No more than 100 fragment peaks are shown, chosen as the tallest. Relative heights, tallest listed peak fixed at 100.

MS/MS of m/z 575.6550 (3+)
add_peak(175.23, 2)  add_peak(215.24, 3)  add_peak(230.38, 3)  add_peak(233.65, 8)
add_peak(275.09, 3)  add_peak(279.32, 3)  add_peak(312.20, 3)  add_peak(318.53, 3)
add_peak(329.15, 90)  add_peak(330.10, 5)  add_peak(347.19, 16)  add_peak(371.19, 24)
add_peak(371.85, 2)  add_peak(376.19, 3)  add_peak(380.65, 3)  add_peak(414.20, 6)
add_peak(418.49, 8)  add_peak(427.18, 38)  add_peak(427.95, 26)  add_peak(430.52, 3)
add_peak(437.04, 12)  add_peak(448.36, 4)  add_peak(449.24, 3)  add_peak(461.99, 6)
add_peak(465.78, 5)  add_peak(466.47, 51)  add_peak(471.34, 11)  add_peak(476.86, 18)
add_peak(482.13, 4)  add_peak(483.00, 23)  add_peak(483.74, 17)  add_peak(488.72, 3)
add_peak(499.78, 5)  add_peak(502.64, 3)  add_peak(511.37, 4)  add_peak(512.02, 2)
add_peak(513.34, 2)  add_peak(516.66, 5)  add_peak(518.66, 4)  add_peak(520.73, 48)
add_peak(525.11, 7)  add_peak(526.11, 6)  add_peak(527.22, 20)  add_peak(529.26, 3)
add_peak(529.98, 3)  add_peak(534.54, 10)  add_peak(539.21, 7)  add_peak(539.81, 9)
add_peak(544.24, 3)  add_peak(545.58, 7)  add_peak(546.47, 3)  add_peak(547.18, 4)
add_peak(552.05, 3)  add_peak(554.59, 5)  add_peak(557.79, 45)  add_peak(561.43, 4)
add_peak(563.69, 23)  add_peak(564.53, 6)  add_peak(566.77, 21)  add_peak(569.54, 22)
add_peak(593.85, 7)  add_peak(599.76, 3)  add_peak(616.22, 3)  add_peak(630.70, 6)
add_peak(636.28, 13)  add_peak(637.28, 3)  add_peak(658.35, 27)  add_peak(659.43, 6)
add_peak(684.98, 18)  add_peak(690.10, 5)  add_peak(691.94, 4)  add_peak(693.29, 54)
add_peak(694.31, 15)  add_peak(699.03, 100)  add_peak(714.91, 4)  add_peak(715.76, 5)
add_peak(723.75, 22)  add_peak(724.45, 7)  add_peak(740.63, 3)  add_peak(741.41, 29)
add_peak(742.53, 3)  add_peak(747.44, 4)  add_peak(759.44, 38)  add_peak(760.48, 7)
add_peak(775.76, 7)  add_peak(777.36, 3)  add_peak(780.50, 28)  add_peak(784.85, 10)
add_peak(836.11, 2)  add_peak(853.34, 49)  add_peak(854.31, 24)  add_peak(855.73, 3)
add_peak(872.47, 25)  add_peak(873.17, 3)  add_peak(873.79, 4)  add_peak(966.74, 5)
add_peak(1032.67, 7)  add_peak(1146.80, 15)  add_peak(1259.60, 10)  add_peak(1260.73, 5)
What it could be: {"(tmt)-LALMTLC(cam)GGIHPGR": 0.99}
Modified residues: a TMT 6/10/11-plex tag on the N-terminus and carbamidomethylation on C7; Chemical formula: C72[13C]4H130N21[15N]O19S2; Error: +0.2 ppm; Share of listed intensity explained: 50%; Bonds covered: 11 of 13; From protein: NAD-dependent malic enzyme, mitochondrial (MAE1, P36013); Location: 260-273; Organism: Saccharomyces cerevisiae
Identified fragments: 329.15 -> y3+; 636.28 -> y6+; 693.29 -> y7+; 347.19 -> y7++; 853.34 -> y8+; 427.18 -> y8++; 483.74 -> y9++; 534.54 -> y10++; 599.76 -> y11++; 691.94 -> y13++; 414.20 -> b2+; 527.22 -> b3+; 658.35 -> b4+; 759.44 -> b5+; 872.47 -> b6+; 1259.60 -> b10+; 699.03 -> b11++; 747.44 -> b12++; 741.41 -> b5-H2O+; 569.54 -> precursor-H2O+++; 637.28 -> y6+ 13C; 659.43 -> b4+ 13C; 694.31 -> y7+ 13C; 742.53 -> b5-H2O+ 13C; 760.48 -> b5+ 13C; 854.31 -> y8+ 13C; 1260.73 -> b10+ 13C

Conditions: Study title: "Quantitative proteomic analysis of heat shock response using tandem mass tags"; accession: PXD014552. Taxon: Saccharomyces cerevisiae. The sample: run type: fraction series; method: TMT 2-plex, multinotch SPS-MS3, Orbitrap Fusion; fraction: super-fraction 9. The fragment scans are low resolution (about ±0.5 m/z).